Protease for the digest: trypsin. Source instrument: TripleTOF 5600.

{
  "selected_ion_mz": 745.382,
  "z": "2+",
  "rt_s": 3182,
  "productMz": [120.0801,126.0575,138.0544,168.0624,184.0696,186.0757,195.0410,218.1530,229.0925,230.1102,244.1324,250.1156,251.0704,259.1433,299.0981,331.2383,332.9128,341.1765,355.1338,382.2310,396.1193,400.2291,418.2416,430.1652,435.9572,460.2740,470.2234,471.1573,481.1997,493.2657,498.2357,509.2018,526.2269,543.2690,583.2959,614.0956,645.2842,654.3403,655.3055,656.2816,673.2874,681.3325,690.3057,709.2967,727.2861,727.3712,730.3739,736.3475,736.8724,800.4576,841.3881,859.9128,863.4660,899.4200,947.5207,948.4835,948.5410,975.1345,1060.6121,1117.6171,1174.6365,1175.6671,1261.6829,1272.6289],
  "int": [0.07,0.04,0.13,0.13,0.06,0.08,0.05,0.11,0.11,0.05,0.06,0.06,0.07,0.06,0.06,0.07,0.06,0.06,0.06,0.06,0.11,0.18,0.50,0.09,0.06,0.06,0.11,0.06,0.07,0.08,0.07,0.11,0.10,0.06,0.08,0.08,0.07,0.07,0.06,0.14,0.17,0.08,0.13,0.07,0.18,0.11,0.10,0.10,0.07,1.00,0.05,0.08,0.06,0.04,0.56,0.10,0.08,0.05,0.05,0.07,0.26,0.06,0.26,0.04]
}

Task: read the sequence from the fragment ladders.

In neutral form, the 2+ precursor at m/z 745.382 has a mass of 1488.749 Da.

The y ions, taken from the C-terminus, build up from water plus a proton (19.018):
y2 218.1530: +199.1352 = a gap, perhaps A + K
y3 331.2383: +113.0853 = L/I
y4 460.2740: +129.0357 = E
y 800.4576: +340.1836 = unidentified residues
y 947.5207: +147.0631 = F
y 1060.6121: +113.0914 = L/I
y 1117.6171: +57.0050 = G
y 1174.6365: +57.0194 = G
y 1261.6829: +87.0464 = S
Step from the last y ion to MH+: 228.07 = a gap, perhaps M + P, or N + N

Stepping through the b ions from the N-terminus, beginning from a proton (1.007):
b2 229.0925: +228.0852 = a gap, perhaps M + P, or N + N
b 430.1652: +201.0727 = a gap, perhaps N + S
b 1272.6289: +842.4637 = unidentified residues
How far from the last b ion to MH+ minus water? 199.12 = a gap, perhaps A + K

Sequence with mass gaps: <228.0852>SGGLF<340.1836>EL<199.1352>. L is written for L/I.

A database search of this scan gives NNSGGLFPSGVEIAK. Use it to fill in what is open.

Gap 228.0852 -> NN (228.086)
Gap 340.1836 -> PSGV (340.175)
Gap 199.1352 -> AK (199.132)
The whole peptide comes to 1488.757 Da, against 1488.749 measured.

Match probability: 90%
Interpreted peaks:
* 120.0801 = F immonium
* 218.1530 = y2
* 229.0925 = b2
* 299.0981 = b3-NH3
* 331.2383 = y3
* 355.1338 = b4-H2O
* 430.1652 = b5
* 460.2740 = y4
* 470.2234 = int PSGVE
* 526.2269 = b6-NH3
* 673.2874 = b7-NH3
* 736.8724 = precursor-NH3 2+
* 800.4576 = y8
* 947.5207 = y9
* 1060.6121 = y10
* 1117.6171 = y11
* 1174.6365 = y12
* 1261.6829 = y13
* 1272.6289 = b13